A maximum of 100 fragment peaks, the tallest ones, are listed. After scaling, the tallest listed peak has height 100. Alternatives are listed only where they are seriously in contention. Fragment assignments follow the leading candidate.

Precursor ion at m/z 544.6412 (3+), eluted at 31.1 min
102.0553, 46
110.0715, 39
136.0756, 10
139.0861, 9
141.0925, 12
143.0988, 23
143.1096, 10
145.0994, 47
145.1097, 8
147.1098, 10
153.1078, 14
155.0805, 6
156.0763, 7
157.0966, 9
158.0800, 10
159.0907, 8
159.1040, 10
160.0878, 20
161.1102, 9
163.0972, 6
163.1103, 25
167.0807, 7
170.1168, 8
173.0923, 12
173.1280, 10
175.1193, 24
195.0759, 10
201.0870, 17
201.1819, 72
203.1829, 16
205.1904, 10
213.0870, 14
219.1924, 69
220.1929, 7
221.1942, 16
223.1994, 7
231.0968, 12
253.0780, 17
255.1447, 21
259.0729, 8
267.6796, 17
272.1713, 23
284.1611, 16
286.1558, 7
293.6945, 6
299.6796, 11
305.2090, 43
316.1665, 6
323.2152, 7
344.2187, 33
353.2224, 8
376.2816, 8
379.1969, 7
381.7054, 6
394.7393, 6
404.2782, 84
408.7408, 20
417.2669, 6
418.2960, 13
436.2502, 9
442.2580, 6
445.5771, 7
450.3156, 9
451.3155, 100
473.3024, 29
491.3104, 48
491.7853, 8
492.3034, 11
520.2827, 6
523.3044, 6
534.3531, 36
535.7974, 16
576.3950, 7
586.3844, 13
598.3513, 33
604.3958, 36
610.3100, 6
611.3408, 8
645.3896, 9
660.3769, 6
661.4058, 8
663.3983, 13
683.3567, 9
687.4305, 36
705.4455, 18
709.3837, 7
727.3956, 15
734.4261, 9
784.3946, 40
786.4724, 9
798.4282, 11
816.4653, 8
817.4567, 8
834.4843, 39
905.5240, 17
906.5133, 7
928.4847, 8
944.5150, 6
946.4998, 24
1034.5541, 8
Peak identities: 451.3155 y1 +K(itraq8), 598.3513 y2 +M(ox), 299.6796 y2(2+), 727.3956 y3 +E, 798.4282 y4 +A, 404.2782 b1 +(itraq8)-V, 491.3104 b2 +S, 604.3958 b3 +L, 705.4455 b4 +T, 834.4843 b5 +E, 905.5240 b6 +A, 1034.5541 b7 +E, 534.3531 y2-CH4SO, 267.6796 y2-CH4SO(2+), 663.3983 y3-CH4SO, 709.3837 y3-H2O, 473.3024 b2-H2O, 586.3844 b3-H2O, 687.4305 b4-H2O, 816.4653 b5-H2O, 376.2816 a1, 576.3950 a3, 523.3044 parent-CH4SO(3+), 102.0553 imm. E, 305.2090 whole tag
Ranked matches:
- (itraq8)-VSLTEAEM(ox)K(itraq8) [almost certain]
Molecular formula: C56[13C]14H122N16[15N]2O23S
Precursor mass error: -2.7 ppm
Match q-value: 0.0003
Protein: Spermatogonial stem-cell renewal factor (C7M84_019389, A0A3R7P724)
Protein positions: 530-538
Organism: Penaeus vannamei
Observed mass: 1630.902 Da
Residues whose order the peaks leave open: none

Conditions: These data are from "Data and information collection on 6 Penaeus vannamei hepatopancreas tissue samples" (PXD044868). Species of origin: Penaeus vannamei. Sample conditions: material: hepatopancreas; treatment: white spot syndrome virus infection; time: 12 h post infection. The digesting enzyme was trypsin. What were the spectra measured on? Q Exactive HF.